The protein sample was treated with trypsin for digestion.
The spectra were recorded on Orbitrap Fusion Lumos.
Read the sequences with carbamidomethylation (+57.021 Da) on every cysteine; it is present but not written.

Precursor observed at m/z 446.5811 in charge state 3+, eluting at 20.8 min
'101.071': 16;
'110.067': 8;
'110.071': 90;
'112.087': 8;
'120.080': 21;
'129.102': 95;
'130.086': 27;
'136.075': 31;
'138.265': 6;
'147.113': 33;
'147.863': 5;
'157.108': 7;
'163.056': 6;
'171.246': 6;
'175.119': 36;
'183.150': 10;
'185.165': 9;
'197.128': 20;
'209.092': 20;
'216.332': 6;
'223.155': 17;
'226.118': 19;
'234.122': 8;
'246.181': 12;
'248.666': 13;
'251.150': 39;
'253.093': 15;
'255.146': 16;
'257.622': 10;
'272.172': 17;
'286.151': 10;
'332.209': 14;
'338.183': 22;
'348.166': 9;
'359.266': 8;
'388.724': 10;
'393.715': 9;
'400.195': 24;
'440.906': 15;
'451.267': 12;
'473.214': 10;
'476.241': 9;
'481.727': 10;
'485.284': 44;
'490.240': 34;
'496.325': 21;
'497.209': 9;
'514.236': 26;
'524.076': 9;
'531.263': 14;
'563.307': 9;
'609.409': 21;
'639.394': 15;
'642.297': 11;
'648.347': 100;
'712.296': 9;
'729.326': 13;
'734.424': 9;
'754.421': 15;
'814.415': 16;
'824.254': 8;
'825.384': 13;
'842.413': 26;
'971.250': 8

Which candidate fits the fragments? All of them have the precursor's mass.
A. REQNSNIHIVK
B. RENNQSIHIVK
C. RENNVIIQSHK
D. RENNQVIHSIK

B

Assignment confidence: 0.99
Annotation: 101.071: Imm-Q, 110.071: Imm-H, 112.087: Imm-R-NH3, 129.102: y1-H2O, 130.086: y1-NH3, 147.113: y1, 246.181: y2, 248.666: y4(2+), 257.622: b4(2+), 286.151: b2, 338.183: SIH internal, 359.266: y3, 400.195: b3, 440.906: precursor-NH3(3+), 451.267: SIHI internal, 481.727: b8-NH3(2+), 490.240: b8(2+), 496.325: y4, 497.209: b4-NH3, 514.236: b4, 609.409: y5, 642.297: b5, 712.296: b6-NH3, 729.326: b6, 814.415: a7, 825.384: b7-NH3, 842.413: b7